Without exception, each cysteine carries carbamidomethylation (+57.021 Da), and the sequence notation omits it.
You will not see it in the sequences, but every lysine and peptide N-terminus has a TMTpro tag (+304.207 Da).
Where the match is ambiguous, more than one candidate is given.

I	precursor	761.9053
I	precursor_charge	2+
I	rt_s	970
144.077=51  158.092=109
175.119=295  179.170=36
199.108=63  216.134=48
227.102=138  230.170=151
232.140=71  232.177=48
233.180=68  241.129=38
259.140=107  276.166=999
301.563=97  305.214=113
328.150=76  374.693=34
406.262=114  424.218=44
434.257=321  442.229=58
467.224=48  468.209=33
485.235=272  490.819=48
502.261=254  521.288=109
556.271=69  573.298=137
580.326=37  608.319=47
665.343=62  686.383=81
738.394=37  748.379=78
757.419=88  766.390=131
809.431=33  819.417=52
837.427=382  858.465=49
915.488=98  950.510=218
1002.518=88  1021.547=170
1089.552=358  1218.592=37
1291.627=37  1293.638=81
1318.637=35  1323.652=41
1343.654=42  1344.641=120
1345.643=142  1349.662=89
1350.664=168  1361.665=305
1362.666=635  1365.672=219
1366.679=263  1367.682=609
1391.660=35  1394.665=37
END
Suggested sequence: ESSGTALAPETR
ID confidence: 0.99
Formula: C57[13C]7H108N16[15N]2O24 | Calculated monoisotopic mass: 1521.7959 Da | Mass error: +0.1 ppm | Explained intensity: 58% | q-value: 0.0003 | Precursor neutral mass: 1521.796 Da
Identified fragments: 175.12 y1+, 276.17 y2+, 502.26 y4+, 573.30 y5+, 686.38 y6+, 757.42 y7+, 858.47 y8+, 915.49 y9+, 1002.52 y10+, 1089.55 y11+, 434.26 b1+, 521.29 b2+, 608.32 b3+, 665.34 b4+, 766.39 b5+, 837.43 b6+, 950.51 b7+, 1021.55 b8+, 158.09 y1-NH3+, 259.14 y2-NH3+, 485.24 y4-NH3+, 556.27 y5-NH3+, 748.38 b5-H2O+, 819.42 b6-H2O+, 406.26 a1+, 580.33 a3+, 738.39 a5+, 809.43 a6+, 199.11 int. PE-CO, 227.10 int. PE, 328.15 int. PET, 305.21 whole tag

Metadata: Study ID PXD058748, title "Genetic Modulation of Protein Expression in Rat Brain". The analysed material came from Rattus norvegicus. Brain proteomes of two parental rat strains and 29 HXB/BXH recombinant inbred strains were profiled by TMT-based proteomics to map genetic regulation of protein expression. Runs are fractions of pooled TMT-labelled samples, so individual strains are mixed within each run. Recorded for this sample: material: whole brain. enzyme=trypsin. Fragmentation was carried out by HCD, with Orbitrap Fusion as the instrument.